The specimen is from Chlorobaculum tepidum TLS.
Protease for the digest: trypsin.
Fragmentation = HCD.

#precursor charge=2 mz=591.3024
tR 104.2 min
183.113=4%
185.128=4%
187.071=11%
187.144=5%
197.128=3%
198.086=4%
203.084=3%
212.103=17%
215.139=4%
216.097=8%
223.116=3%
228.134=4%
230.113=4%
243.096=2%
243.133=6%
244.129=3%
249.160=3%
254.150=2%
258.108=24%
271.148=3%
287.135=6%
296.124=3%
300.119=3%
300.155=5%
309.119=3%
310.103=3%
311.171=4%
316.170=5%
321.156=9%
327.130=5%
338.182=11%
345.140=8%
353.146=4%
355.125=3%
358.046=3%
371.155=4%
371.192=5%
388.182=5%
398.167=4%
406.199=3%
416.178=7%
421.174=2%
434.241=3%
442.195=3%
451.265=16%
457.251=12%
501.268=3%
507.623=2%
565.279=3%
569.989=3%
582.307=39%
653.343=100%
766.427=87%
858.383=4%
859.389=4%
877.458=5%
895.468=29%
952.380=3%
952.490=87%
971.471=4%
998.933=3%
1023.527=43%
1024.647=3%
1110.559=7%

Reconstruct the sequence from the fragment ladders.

The 2+ precursor at m/z 591.3024 corresponds to a neutral mass of 1180.590 Da.

y fragments, read from the C-terminus, starting with one water and one proton (19.018):
y2 338.182: +319.164 = a gap that fits R + Y (order open)
y3 451.265: +113.083 = L/I
y4 582.307: +131.042 = M
y5 653.343: +71.036 = A
y6 766.427: +113.084 = L/I
y7 895.468: +129.041 = E
y8 952.490: +57.022 = G
y9 1023.527: +71.037 = A
y10 1110.559: +87.032 = S
The whole peptide (MH+) lies 71.04 above the last y ion, matching A

b series (read from the N-terminus; start 1.007, a proton):
b(n) 230.113: +229.106 = a gap that fits Q + T (order open)
b(n) 287.135: +57.022 = G
b(n) 416.178: +129.043 = E

Partial sequence: ASAGELAML(319.164 Da). L stands for leucine or isoleucine, which have the same mass.

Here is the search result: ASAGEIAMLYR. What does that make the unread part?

319.164: YR, 319.164 by calculation
The whole peptide comes to 1180.591 Da, against 1180.590 measured.

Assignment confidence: very high
Annotated peaks: int(IA) 185.128, int(GE) 187.071, int(SAG-18) 198.086, int(AM) 203.084, b3-18 212.103, int(EI-28) 215.139, int(SAG) 216.097, b3 230.113, int(EI) 243.133, int(AGE) 258.108, b4 287.135, int(GEI) 300.155, int(IAM) 316.170, y2-17 321.156, y2 338.182, int(SAGE) 345.140, int(AGEI) 371.192, a5 388.182, b5-18 398.167, b5 416.178, y3-17 434.241, y3 451.265, y4-17 565.279, y4 582.307, y5 653.343, y6 766.427, y7-18 877.458, y7 895.468, y8 952.490, y9 1023.527, y10 1110.559